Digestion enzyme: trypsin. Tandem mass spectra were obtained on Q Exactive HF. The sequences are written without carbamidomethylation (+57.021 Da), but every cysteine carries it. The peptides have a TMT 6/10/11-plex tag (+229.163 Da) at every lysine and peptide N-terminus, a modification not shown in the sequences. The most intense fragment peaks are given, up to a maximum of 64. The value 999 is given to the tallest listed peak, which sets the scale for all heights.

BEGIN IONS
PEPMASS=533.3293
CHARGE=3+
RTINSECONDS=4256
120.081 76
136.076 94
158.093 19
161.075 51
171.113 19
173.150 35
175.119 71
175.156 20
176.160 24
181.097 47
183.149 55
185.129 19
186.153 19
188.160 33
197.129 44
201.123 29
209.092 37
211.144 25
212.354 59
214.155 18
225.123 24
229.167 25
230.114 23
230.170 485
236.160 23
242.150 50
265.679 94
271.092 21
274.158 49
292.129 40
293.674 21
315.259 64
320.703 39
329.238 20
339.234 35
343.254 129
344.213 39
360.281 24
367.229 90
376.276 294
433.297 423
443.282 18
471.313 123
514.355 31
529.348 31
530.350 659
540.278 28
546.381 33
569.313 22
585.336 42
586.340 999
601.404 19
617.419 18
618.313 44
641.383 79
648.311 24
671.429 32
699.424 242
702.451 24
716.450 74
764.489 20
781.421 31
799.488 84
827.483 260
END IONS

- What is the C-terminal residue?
  Lysine (K)

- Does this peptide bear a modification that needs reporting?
  Yes. Reportable: deamidation on N3.

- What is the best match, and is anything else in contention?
  LQN[+0.9840]LQLQPGK
Estimated probability: 0.99

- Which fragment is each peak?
  y1 376.276, y2 433.297, y3 530.350, y3(2+) 265.679, b1 343.254, b2 471.313, b3 586.340, b4 699.424, b5 827.483, y4-NH3 641.383, b3-NH3 569.313, a1 315.259, a4 671.429, p(2+) 799.488, int. LQ-CO 214.155, int. LQ 242.150, whole tag 230.170

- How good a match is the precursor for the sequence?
  The mass error is +3.5 ppm, as the calculated m/z is 533.3274.

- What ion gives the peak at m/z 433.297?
  The m/z 433.297 peak is y2, meaning the last 2 residues (GK), charge 1+.

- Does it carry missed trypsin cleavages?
  None present.